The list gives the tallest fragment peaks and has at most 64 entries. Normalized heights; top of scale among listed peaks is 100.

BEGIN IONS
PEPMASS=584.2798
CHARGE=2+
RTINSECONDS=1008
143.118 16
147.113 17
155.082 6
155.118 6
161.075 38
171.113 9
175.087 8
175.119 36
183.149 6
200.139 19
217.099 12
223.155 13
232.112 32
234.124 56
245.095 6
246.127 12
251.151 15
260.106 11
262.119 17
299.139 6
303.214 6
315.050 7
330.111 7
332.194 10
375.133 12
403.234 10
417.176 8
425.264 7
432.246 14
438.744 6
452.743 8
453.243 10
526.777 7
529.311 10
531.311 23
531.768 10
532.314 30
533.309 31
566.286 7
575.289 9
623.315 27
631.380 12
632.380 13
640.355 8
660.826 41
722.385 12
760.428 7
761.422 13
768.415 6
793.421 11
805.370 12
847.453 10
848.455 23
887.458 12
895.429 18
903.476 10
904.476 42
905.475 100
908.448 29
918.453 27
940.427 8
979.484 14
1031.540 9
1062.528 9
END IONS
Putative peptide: [Carbamidomethyl]-MADAVGYAGQK (confidence 75%); alternatively M[Carbamidomethyl]ADAVGYAGQK (confidence 10%)
Source protein: Oleosin 21.2 kDa (At5g40420, Q39165)
Residues: 149-159
Organism: Arabidopsis thaliana
Measured neutral mass: 1166.545 Da
What each peak is (best match): y(1) (147.113); y(3) (332.194); y(4) (403.234); y(6) (623.315); y(7) (722.385); y(8) (793.421); y(9) (908.448); y(10) (979.484); b(2) (260.106); b(3) (375.133); a(1) (161.075); a(2) (232.112)

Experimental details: Biological source: Arabidopsis thaliana. Freeze-dried seeds extracted in Tris/sucrose/KCl/MgCl2 buffer with cycloheximide and chloramphenicol; chloroform/methanol precipitation; tryptic digest; Oasis HLB SPE cleanup; nanoAcquity 2-D UPLC coupled to Q Exactive HF. Experimental condition: strain: Columbia-0; material: germinating seeds; genotype: wild type; extract: total protein, chloroform/methanol precipitation, tryptic digest. Peptides were generated by digestion with trypsin. Instrument used: Q Exactive HF. Fragmentation used: HCD.